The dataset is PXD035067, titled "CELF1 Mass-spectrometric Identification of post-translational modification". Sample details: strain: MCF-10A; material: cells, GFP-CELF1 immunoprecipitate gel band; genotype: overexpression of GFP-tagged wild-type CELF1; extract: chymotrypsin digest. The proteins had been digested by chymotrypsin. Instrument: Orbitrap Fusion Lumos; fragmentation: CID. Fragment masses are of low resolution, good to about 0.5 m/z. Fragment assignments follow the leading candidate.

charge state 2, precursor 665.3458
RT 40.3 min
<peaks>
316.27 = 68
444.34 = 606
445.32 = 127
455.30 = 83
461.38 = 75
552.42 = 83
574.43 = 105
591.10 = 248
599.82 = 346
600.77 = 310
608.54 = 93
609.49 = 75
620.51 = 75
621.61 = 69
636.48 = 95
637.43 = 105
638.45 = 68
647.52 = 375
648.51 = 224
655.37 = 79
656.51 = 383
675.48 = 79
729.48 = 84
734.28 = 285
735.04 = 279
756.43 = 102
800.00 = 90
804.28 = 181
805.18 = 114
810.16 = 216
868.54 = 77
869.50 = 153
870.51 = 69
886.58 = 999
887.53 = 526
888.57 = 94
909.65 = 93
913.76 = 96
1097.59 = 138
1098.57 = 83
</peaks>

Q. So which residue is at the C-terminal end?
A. Leucine or isoleucine [L/I].

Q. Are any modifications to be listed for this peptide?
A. No modifications to list.

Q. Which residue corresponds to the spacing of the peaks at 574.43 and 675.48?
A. The match is threonine (T): gap 101.05, residue mass 101.05.

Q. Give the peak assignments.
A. y4 = 461.38; y5 +L = 574.43; y6 +T = 675.48; y9 +PGG = 886.58; b3 +SLD = 316.27; b4 +Q = 444.34; b7 +PGG = 655.37; b8 +T = 756.43; b9 +L = 869.50; b11 +DL = 1097.59; y9-H2O = 868.54; b7-H2O = 637.43; parent-H2O^2 = 656.51; b4 isotope = 445.32; b9 isotope = 870.51; y9 isotope = 887.53; b11 isotope = 1098.57

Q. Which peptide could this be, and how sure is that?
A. {"SLDQPGGTLDLTL": 0.99}

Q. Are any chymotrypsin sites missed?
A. 3 missed, following L2, L9 and L11.

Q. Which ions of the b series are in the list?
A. b3, b4, b7, b8, b9 and b11.